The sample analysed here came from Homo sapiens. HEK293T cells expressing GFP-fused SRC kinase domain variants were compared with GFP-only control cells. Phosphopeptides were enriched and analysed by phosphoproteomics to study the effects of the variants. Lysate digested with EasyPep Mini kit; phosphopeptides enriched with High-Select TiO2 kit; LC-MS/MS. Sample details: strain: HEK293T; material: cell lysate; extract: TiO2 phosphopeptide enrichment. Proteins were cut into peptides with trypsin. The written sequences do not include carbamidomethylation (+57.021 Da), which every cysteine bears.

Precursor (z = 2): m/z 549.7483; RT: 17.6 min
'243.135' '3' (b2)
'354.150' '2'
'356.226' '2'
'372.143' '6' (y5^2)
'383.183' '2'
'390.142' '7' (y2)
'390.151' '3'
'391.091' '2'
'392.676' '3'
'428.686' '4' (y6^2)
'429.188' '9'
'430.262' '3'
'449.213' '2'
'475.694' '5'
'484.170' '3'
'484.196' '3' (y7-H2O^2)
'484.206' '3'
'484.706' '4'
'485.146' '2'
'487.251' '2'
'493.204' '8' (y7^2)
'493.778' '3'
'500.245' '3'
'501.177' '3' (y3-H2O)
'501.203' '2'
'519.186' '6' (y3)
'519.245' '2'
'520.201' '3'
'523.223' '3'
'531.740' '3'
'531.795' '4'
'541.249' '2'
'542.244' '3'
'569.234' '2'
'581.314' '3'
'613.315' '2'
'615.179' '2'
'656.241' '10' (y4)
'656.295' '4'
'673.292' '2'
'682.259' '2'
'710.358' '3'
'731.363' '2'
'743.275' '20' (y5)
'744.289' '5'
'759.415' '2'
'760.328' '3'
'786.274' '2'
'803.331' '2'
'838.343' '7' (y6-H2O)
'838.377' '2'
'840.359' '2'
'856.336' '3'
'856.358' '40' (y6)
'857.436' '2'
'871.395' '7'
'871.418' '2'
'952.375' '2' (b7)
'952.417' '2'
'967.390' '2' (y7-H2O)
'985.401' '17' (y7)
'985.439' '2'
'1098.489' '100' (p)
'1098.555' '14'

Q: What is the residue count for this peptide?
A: 8 residues in total.

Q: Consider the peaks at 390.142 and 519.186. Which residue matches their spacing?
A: The two peaks differ by 129.044; this matches glutamate (E), residue mass 129.043.

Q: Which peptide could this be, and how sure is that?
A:
1. LELSHEY[Phospho]K 99%

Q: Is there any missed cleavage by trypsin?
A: It has none.

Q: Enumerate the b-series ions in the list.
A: b2 and b7.